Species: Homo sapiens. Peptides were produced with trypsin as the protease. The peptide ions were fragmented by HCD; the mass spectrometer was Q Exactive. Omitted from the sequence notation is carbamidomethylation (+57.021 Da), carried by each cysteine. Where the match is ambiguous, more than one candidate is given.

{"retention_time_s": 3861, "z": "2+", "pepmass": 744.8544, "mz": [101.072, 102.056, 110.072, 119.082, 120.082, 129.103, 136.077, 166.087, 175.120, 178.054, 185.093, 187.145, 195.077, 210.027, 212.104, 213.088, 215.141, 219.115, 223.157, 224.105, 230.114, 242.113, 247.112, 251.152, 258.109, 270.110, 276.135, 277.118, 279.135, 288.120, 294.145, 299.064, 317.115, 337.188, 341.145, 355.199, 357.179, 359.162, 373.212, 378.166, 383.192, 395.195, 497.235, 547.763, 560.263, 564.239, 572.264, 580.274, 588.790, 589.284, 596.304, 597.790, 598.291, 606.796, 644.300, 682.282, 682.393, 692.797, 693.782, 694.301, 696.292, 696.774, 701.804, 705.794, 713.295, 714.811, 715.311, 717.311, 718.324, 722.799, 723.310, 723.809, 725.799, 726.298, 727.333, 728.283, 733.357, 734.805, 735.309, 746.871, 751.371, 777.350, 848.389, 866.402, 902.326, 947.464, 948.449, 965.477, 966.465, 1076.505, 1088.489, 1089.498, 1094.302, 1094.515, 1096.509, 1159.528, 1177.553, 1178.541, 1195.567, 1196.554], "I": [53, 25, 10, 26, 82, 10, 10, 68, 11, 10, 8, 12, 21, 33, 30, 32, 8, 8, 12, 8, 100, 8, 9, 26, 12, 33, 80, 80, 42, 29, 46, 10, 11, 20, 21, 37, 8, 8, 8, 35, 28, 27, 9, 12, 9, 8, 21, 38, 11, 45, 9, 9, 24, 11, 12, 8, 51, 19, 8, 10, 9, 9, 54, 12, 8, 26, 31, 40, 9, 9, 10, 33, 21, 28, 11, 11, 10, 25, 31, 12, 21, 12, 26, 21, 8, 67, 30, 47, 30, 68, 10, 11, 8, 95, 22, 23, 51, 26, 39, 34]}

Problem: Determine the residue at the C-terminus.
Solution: F, phenylalanine.

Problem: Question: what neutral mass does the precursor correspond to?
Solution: Mass (neutral) 1487.694 Da, computed as (m/z − 1.00728) × 2.

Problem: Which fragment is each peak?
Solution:
101.072	Imm-Q
102.056	a1
110.072	Imm-H
120.082	Imm-F
166.087	y1
187.145	int. TI-CO
212.104	int. TQ-H2O
215.141	int. TI
230.114	int. TQ
270.110	b3-H2O
276.135	y2-H2O
277.118	y2-NH3
288.120	b3
294.145	y2
378.166	y3-NH3
383.192	b4-H2O
395.195	y3
497.235	b5-H2O
547.763	b10++
589.284	b11-H2O++
596.304	b6-H2O
598.291	b11++
733.357	b7-H2O
751.371	b7
848.389	b8-H2O
866.402	b8
947.464	b9-H2O
948.449	b9-NH3
965.477	b9
1076.505	b10-H2O
1088.489	y9
1089.498	y9 isotope
1094.515	b10
1177.553	b11-H2O
1178.541	b11-NH3
1195.567	b11

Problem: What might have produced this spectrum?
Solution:
- EGTINVHDVETQF	99%

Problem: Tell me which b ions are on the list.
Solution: b3, b7, b8, b9, b10 and b11.

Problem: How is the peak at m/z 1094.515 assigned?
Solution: m/z 1094.515 is labelled b10, which refers to the first 10 residues (EGTINVHDVE), charge 1+.

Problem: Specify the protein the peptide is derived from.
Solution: Mucin-1 (MUC1, P15941), residues 1109 to 1121.